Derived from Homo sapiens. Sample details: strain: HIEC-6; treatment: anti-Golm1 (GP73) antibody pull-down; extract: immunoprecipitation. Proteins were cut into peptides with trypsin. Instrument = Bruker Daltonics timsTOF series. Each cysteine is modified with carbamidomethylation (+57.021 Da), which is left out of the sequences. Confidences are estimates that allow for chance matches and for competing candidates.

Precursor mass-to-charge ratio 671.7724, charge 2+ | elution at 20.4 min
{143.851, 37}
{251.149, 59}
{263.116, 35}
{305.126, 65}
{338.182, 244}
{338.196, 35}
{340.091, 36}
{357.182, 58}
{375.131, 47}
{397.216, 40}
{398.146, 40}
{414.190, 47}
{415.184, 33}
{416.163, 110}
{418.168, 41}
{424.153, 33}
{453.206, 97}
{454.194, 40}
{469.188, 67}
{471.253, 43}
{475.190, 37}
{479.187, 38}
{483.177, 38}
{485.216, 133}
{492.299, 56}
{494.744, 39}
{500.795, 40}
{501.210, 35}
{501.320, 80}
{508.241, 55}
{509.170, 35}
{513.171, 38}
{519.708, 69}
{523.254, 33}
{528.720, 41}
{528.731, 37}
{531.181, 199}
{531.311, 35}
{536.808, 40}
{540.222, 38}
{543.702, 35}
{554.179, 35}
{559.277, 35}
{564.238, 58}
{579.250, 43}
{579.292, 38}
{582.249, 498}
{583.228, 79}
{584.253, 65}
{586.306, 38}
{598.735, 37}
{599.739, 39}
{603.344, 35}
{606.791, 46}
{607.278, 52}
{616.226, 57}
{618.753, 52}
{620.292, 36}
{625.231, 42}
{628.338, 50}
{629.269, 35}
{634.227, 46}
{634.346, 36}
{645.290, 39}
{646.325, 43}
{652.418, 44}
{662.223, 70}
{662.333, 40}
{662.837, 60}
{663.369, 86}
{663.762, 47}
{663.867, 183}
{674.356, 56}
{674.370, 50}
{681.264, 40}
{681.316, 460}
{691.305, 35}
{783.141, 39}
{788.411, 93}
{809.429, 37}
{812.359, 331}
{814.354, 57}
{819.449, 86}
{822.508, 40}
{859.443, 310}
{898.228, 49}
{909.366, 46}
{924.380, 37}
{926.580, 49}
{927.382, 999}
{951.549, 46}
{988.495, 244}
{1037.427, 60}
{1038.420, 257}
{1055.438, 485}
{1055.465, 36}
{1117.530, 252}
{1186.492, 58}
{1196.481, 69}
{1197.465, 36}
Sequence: (+42.01)-NMQDMVEDYR (prob. 90%)
Modifications: acetylation on the N-terminus | Molecular formula: C54H83N15O21S2 | Precursor error: -2.0 ppm | Bond coverage: 8 of 9 | Protein: Keratin, type II cytoskeletal 1 (KRT1, P04264) | Organism: Homo sapiens | Measured neutral mass: 1341.530 Da | Residues whose order the peaks leave open: Y9-R10
Assignments: y2 = 338.182 | int MQD = 375.131 | b3-H2O = 398.146 | b3 = 416.163 | y3 = 453.206 | b4-H2O = 513.171 | y8-NH3²⁺ = 519.708 | b4 = 531.181 | y4-H2O = 564.238 | y4 = 582.249 | a5 = 634.227 | b5 = 662.223 | y5 = 681.316 | y6 = 812.359 | y7-H2O = 909.366 | y7 = 927.382 | y8-H2O = 1037.427 | y8-NH3 = 1038.420 | y8 = 1055.438 | y9 = 1186.492